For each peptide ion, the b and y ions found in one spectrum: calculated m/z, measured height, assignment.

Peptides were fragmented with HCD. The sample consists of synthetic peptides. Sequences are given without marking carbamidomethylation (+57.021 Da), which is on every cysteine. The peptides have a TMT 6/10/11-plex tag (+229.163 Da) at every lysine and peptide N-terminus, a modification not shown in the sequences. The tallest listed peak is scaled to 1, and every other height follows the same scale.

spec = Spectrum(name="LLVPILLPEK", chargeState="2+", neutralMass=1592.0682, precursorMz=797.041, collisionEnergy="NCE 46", mz_values=np.array([343.254,376.276,456.338,505.318,555.407,602.371,652.460,715.455,765.544,828.539,878.628,1038.676]), intensity_values=np.array([1.00,0.26,1.00,0.06,0.44,0.76,0.03,0.14,0.10,0.04,0.03,0.05]), ann=["b1","y1","b2","y2","b3","y3","b4","y4","b5","y5","b6","y7"])

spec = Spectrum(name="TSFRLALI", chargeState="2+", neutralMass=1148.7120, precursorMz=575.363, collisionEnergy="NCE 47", mz_values=np.array([132.102,245.186,331.218,361.213,417.755,418.250,453.274,509.816,565.318,585.408,721.419,732.477,819.509,834.503]), intensity_values=np.array([0.21,0.18,0.39,0.68,0.09,1.00,0.09,0.03,0.52,0.05,0.05,0.05,0.12,0.08]), ann=["y1","y2","b1","b4++","b5++","b2","b6++","b7++","b3","y5","b4","y6","y7","b5"])

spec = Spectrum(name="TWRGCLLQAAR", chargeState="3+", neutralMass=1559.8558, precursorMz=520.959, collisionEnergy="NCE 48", mz_values=np.array([175.119,246.156,317.193,331.218,337.203,365.714,445.252,445.729,502.271,517.297,522.790,558.336,558.813,615.830,622.842,671.420,730.420,831.451,888.472,890.450,1003.534,1116.619,1230.652]), intensity_values=np.array([1.00,0.10,0.20,0.32,0.07,0.05,0.28,0.29,0.22,0.15,0.01,0.28,0.12,0.02,0.12,0.10,0.04,0.05,0.16,0.04,0.03,0.02,0.01]), ann=["y1","y2","y3","b1","b3++","b4++","y4","b5++","b6++","b2","y9++","y5","b7++","y10++","b8++","y6","b4","y7","y8","b5","b6","b7","y10"])

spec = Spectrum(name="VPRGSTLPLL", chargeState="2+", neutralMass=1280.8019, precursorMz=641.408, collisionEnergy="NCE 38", mz_values=np.array([132.102,245.186,329.239,342.239,363.727,414.250,455.323,470.793,519.319,575.861,582.393,827.494,940.578,953.578,1150.715]), intensity_values=np.array([0.04,0.20,0.36,0.52,0.03,0.21,0.03,0.52,1.00,0.64,0.03,0.10,0.39,0.28,0.02]), ann=["y1","y2","b1","y3","b5++","b6++","y4","b7++","b8++","b9++","b3","b6","b7","y9","b9"])

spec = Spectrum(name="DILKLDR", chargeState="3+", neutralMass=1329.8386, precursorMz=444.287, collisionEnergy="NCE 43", mz_values=np.array([175.119,290.146,345.197,380.748,403.230,437.290,458.281,464.815,493.832,521.357,571.365,578.871]), intensity_values=np.array([1.00,0.04,0.36,0.02,0.06,0.04,0.25,0.25,0.15,0.03,0.12,0.12]), ann=["y1","y2","b1","y4++","y3","y5++","b2","b4++","y6++","b5++","b3","b6++"])

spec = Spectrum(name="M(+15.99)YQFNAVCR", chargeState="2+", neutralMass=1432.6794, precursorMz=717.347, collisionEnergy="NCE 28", mz_values=np.array([175.119,335.150,377.206,434.218,505.255,540.269,619.298,668.328,766.366,815.396,894.425,929.439,1000.476,1057.488,1099.544,1259.575]), intensity_values=np.array([1.00,0.24,0.72,0.14,0.12,0.21,0.18,0.30,0.37,0.13,0.26,0.11,0.25,0.55,0.29,0.08]), ann=["y1","y2","b1","y3","y4","b2","y5","b3","y6","b4","y7","b5","b6","y8","b7","b8"])

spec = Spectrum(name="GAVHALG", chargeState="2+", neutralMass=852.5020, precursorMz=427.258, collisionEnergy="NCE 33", mz_values=np.array([189.123,297.682,333.200,358.229,389.742,457.297,594.356,665.393]), intensity_values=np.array([0.02,1.00,0.29,0.07,0.01,0.59,0.07,0.02]), ann=["y2","b4++","b5++","b2","b6++","b3","b4","b5"])

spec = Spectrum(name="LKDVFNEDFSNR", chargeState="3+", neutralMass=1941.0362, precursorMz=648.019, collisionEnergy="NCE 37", mz_values=np.array([175.119,289.162,343.254,350.760,376.194,408.273,457.807,523.262,531.342,588.363,638.289,652.884,710.398,767.332,783.932,800.402,815.539,827.448,881.375,884.470,914.608,1028.443,1127.512,1242.539]), intensity_values=np.array([0.17,0.03,0.07,0.05,0.03,1.00,0.22,0.49,0.17,0.16,0.11,0.13,0.65,0.05,0.07,0.09,0.04,0.06,0.11,0.14,0.02,0.14,0.25,0.05]), ann=["y1","y2","b1","b2++","y3","b3++","b4++","y4","b5++","b6++","y5","b7++","b8++","y6","b9++","y11++","b3","b10++","y7","b11++","b4","y8","y9","y10"])